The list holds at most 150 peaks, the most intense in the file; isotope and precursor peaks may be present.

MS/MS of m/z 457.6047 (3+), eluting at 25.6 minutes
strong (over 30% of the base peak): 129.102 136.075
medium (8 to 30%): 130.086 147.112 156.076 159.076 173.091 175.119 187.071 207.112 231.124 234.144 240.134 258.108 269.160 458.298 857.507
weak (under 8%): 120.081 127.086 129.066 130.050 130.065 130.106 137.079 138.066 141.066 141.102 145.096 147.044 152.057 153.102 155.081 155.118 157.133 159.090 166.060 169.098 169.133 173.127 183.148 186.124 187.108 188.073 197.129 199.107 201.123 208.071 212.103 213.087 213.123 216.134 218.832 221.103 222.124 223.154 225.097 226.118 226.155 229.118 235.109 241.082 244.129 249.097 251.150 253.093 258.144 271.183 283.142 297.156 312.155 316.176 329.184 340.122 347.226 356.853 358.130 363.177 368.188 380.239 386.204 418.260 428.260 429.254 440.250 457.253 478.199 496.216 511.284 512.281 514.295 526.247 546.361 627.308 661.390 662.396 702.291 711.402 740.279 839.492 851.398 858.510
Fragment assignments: b3-H2O^2 120.081, y1-H2O 129.102, y1-NH3 130.086, y1 147.112, b2-NH3 169.098, b2 186.124, y4-NH3^2 201.123, y2-H2O 216.134, y2 234.144, b3-NH3 240.134, y3 347.226, b4-H2O 368.188, b4 386.204, y4 418.260, y8^2 429.254, b5 514.295, y5 546.361, y6 661.390, y6+i 662.396, y8-H2O 839.492, y8 857.507, y8+i 858.510
Best match: KGAEKPVDKALSK
Reliability: secure, 99%
Mass error: -0.5 ppm; Bond coverage: 9 of 12; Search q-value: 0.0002; Precursor neutral mass: 1369.792 Da; Order not shown by the fragments: K1-G2, A3-E4, P6-V7

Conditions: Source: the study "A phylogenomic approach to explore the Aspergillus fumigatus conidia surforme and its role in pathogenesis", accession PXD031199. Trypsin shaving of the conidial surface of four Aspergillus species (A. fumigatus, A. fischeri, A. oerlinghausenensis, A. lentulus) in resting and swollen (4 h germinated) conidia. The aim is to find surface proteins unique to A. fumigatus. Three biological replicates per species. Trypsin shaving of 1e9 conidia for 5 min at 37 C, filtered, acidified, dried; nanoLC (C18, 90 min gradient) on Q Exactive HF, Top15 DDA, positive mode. Experimental condition: material: conidial surface peptides (trypsin shaving); medium: potato dextrose agar. The sample was digested using trypsin. For these measurements the instrument was Q Exactive HF.